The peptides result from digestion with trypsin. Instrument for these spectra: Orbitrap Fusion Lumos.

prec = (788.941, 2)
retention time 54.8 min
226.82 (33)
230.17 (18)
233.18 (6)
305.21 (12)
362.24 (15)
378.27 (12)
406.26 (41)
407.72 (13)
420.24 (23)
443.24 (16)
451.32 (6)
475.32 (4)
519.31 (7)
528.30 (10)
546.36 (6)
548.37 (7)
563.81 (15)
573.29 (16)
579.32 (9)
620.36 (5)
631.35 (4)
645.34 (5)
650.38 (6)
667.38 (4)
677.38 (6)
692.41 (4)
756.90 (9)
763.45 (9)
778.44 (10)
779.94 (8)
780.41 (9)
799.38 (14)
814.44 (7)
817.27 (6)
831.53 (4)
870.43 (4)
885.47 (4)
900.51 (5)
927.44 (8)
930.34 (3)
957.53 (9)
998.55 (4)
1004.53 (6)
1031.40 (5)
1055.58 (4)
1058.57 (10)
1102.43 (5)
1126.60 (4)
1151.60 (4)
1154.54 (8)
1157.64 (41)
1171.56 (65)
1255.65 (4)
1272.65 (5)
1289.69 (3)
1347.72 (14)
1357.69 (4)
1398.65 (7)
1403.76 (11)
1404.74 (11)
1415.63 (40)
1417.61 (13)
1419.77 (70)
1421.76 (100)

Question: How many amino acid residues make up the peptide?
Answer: Its length is 12 residues.

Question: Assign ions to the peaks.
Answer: 579.32 is y5 | 692.41 is y6 +I | 763.45 is y7 +A | 900.51 is y8 +H | 957.53 is y9 +G | 1058.57 is y10 +T | 1157.64 is y11 +V | 420.24 is b1 +[TMTpro]-D | 519.31 is b2 +V | 620.36 is b3 +T | 677.38 is b4 +G | 814.44 is b5 +H | 885.47 is b6 +A | 443.24 is b6(2+) | 998.55 is b7 +I | 1055.58 is b8 +G | 528.30 is b8(2+) | 563.81 is b9(2+) +A | 1289.69 is b10 +Y | 645.34 is b10(2+) | 779.94 is parent-H2O(2+) | 305.21 is tag ion

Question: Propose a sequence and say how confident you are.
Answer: [TMTpro]-DVTGHAIGAYIR (prob. 99%)
Likely co-fragmented peptide: [TMTpro]-TPFGAPEFHNR, charge 2, m/z 788.91; its peaks: 573.29 is y4 | 650.38 is b3 | 778.44 is b5 | 799.38 is y6 | 927.44 is y8 | 1004.53 is b7 | 1171.56 is y10